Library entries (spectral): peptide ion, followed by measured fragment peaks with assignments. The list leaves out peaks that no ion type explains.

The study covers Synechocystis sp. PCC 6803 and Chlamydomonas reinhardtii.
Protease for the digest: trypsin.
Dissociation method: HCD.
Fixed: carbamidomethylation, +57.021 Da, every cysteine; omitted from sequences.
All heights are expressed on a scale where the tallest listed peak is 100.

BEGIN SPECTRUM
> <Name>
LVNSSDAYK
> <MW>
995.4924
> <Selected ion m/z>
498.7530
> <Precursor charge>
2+
Mass         height       annotation
--------------------------------------
129.102      7            y1-H2O
147.113      6            y1
185.165      100          a2
213.160      20           b2
274.104      7            int(SDA)
310.176      18           y2
381.212      18           y3
404.142      6            int(NSSD)
583.274      9            y5
670.303      19           y6
767.320      15           y7-NH3
784.345      86           y7
883.416      14           y8
END SPECTRUM
How sure: firm, 99%

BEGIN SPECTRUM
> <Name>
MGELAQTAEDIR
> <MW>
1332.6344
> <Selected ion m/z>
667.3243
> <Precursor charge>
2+
Mass         height       annotation
--------------------------------------
189.069      38           b2
288.203      50           y2
300.155      24           int(GEL)
318.111      76           b3
431.196      16           b4
603.308      17           y5
704.354      64           y6
815.393      18           y7-NH3
832.414      66           y7
903.449      100          y8
END SPECTRUM
How sure: firm, 99%

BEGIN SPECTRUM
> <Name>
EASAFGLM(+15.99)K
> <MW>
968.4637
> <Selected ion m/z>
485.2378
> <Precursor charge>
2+
Mass         height       annotation
--------------------------------------
120.081      100          imm(F)
129.102      35           y1-H2O
173.092      60           a2
294.147      28           y2
400.254      54           y4-CH4SO
464.254      59           y4
547.322      56           y5-CH4SO
611.322      56           y5
682.356      46           y6
769.384      37           y7
END SPECTRUM
How sure: firm, 99%

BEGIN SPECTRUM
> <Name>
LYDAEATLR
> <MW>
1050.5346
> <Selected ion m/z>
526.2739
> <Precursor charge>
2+
Mass         height       annotation
--------------------------------------
136.076      75           imm(Y)
249.160      58           a2
460.287      16           y4
589.330      9            y5
660.365      47           y6
775.393      100          y7
938.455      30           y8
END SPECTRUM
How sure: firm, 99%

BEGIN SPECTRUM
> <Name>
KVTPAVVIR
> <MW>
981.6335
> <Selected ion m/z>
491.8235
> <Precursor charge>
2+
Mass         height       annotation
--------------------------------------
175.118      10           y1
210.160      7            b2-H2O
228.170      11           b2
327.717      14           y6^2
329.216      8            b3
482.817      8            precursor-H2O^2
654.426      91           y6
755.474      100          y7
854.539      39           y8
END SPECTRUM
How sure: firm, 99%